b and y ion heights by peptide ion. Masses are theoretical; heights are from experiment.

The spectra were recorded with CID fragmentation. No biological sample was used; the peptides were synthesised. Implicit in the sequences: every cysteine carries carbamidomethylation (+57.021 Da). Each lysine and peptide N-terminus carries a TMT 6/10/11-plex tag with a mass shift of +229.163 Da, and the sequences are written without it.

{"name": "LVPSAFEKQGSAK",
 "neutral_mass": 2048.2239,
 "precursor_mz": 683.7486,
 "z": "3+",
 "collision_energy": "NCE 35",
 "ions": [[343.25, 23.0, "b1"], [376.28, 6.0, "y1"], [442.32, 24.0, "b2"], [447.31, 2.0, "y2"], [534.34, 3.0, "y3"], [538.85, 12.0, "y6++"], [539.38, 7.0, "b3"], [591.37, 10.0, "y4"], [603.37, 2.0, "y7++"], [626.41, 2.0, "b4"], [665.91, 17.0, "b8++"], [676.90, 4.0, "y8++"], [697.44, 2.0, "b5"], [712.42, 3.0, "y9++"], [719.42, 4.0, "y5"], [729.94, 7.0, "b9++"], [755.94, 3.0, "y10++"], [758.45, 3.0, "b10++"], [801.97, 2.0, "b11++"], [804.46, 100.0, "y11++"], [837.48, 5.0, "b12++"], [844.51, 3.0, "b6"], [854.00, 26.0, "y12++"], [973.56, 4.0, "b7"], [1076.68, 1.0, "y6"]]}

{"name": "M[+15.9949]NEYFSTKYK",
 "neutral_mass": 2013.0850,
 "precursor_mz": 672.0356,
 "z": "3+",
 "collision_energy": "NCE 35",
 "ions": [[376.28, 17.0, "y1"], [377.21, 3.0, "b1"], [448.80, 13.0, "y3++"], [491.25, 6.0, "b2"], [499.33, 15.0, "y4++"], [539.34, 22.0, "y2"], [542.84, 28.0, "y5++"], [616.38, 15.0, "y6++"], [620.29, 21.0, "b3"], [697.91, 60.0, "y7++"], [738.38, 24.0, "b8++"], [762.43, 6.0, "y8++"], [783.35, 4.0, "b4"], [819.92, 55.0, "b9++"], [896.60, 100.0, "y3"], [930.42, 41.0, "b5"], [997.64, 3.0, "y4"], [1017.45, 2.0, "b6"], [1084.68, 3.0, "y5"], [1118.50, 2.0, "b7"], [1231.75, 2.0, "y6"]]}

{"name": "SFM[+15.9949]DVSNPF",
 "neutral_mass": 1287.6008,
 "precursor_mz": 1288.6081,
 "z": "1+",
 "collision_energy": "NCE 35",
 "ions": [[464.21, 3.0, "y4"], [611.31, 3.0, "b3"], [726.33, 24.0, "b4"], [825.40, 20.0, "b5"], [912.43, 15.0, "b6"], [1026.48, 100.0, "b7"], [1123.53, 9.0, "b8"]]}